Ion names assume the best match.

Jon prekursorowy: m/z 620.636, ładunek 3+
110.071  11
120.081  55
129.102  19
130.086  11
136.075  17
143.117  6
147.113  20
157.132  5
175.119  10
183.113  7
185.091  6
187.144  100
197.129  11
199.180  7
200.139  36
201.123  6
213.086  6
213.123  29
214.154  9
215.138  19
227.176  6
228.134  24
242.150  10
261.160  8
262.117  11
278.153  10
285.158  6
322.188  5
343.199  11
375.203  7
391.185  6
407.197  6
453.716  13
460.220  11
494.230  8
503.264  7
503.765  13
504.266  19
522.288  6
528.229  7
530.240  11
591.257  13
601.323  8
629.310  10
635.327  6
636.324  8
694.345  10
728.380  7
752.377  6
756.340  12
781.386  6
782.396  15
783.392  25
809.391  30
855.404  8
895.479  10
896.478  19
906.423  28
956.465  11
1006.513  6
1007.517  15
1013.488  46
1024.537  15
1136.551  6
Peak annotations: y1 (147.113), y4 (494.230), y6 (694.345), y8 (906.423), y8++ (453.716), b7 (756.340), b8 (855.404), y1-H2O (129.102), y1-NH3 (130.086), b5-H2O (460.220), b6-H2O (591.257), internal-PDTVD (528.229), internal-PPGMF (530.240), internal-PPGMFV (629.310), imm(F) (120.081)
Possible identities:
1. EPPPGMFVVPDTVDMTK	0.90
Explained intensity: 26% | Backbone bonds with an ion: 6 of 16 | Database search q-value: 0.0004 | Protein: Ubiquitin-conjugating enzyme E2 Z (Ube2z, Q3UE37) | Taxon: Mus musculus | Measured neutral mass: 1858.886 Da | Residues whose order the peaks leave open: E1-F7, P10-D11, T12-V13, D14-T16

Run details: The sample was prepared from Mus musculus. FASP digestion (TCEP reduction, iodoacetamide alkylation, trypsin/LysC), C18 StageTip desalting; nanoLC on 50 cm C18 column, 150 min gradient, Orbitrap Exploris 480, data-dependent HCD acquisition, label-free quantification. Enzyme used for proteolysis: trypsin. Which instrument and fragmentation? Orbitrap Exploris 480 and HCD.